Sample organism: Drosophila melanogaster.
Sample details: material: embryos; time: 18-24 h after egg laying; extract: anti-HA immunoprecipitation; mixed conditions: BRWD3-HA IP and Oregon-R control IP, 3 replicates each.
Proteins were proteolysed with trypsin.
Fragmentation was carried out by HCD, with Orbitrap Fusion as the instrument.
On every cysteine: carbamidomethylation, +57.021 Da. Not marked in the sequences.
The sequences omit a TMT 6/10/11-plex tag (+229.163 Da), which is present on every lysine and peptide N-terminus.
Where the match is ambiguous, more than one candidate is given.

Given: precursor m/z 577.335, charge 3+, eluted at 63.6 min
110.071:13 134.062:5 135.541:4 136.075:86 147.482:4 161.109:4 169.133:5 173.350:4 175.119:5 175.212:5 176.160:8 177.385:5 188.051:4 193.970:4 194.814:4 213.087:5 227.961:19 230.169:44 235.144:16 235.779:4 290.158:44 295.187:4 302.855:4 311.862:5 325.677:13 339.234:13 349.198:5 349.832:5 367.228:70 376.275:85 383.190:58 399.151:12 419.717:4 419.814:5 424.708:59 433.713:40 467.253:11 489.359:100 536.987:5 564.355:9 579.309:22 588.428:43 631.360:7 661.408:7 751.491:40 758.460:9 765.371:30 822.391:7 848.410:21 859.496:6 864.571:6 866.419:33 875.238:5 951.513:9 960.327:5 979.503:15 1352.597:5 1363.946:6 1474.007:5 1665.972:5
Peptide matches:
- HPDADTLYVLK [0.99]
Formula: C74[13C]8H130N16[15N]2O22
Monoisotopic mass: 1728.9816 Da
Bonds covered: 9 of 10
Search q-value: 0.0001
Protein's organism: Drosophila melanogaster
Observed mass: 1728.983 Da
Assigned peaks:
ion	m/z
imm(H)	110.071
imm(Y)	136.075
PD internal	213.087
whole tag	230.169
b3 2+	290.158
b4 2+	325.677
a1	339.234
b1	367.228
y1	376.275
b5 2+	383.190
PDAD internal	399.151
b6-H2O 2+	424.708
b6 2+	433.713
y2	489.359
b3	579.309
y3	588.428
y4	751.491
b5	765.371
b6-H2O	848.410
y5	864.571
b6	866.419
a7	951.513
b7	979.503